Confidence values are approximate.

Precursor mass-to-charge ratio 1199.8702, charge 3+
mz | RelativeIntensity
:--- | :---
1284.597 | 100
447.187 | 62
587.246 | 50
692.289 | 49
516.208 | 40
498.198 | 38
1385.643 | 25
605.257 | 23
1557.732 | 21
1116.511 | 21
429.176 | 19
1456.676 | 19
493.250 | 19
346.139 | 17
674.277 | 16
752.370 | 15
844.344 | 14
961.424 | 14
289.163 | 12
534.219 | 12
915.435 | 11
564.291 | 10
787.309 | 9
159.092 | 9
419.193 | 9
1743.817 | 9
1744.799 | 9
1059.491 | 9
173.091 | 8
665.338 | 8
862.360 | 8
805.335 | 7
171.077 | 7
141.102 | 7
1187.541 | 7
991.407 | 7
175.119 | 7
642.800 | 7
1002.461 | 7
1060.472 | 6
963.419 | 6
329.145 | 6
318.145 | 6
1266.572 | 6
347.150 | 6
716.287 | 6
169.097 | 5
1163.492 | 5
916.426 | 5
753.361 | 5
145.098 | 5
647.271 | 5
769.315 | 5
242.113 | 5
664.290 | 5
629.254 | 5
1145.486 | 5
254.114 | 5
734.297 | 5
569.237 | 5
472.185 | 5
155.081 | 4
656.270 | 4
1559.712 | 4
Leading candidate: (-17.03)-QYATSASSTVAPSSSSGGSSAWTATPAGGSYSTAGFGGR
ID confidence: confident
Mods: cyclisation to pyroglutamate on the N-terminus; Elemental formula: C152H225N43O59; Error: -1.1 ppm; Bond coverage: 21 of 38; Protein: Allergen, putative (AFUA_3G02940, Q4WF99); Neutral mass: 3596.589 Da; Residues whose order the peaks leave open: Q1-A3, S8-A21, G35-F36
Peak labels:
175.119: y1
289.163: y3
493.250: y5
564.291: y6
665.338: y7
752.370: y8
915.435: y9
1002.461: y10
1059.491: y11
1116.511: y12
1187.541: y13
1284.597: y14
642.800: y14^2+
1385.643: y15
1456.676: y16
1557.732: y17
1743.817: y18
346.139: b3
447.187: b4
534.219: b5
605.257: b6
692.289: b7
1266.572: y14-18
429.176: b4-18
516.208: b5-18
587.246: b6-18
674.277: b7-18
862.360: b9-18
961.424: b10-18
318.145: a3
419.193: a4
664.290: a7
141.102: int(AP-28)
145.098: int(AT-28)
155.081: int(AT-18)
169.097: int(AP)
173.091: int(AT)
159.092: imm. W

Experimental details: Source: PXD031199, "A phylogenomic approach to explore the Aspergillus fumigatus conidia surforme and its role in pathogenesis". Sample conditions: material: conidial surface peptides (trypsin shaving); medium: potato dextrose agar. Digestion: trypsin. The mass spectrometer used for acquisition was Q Exactive HF.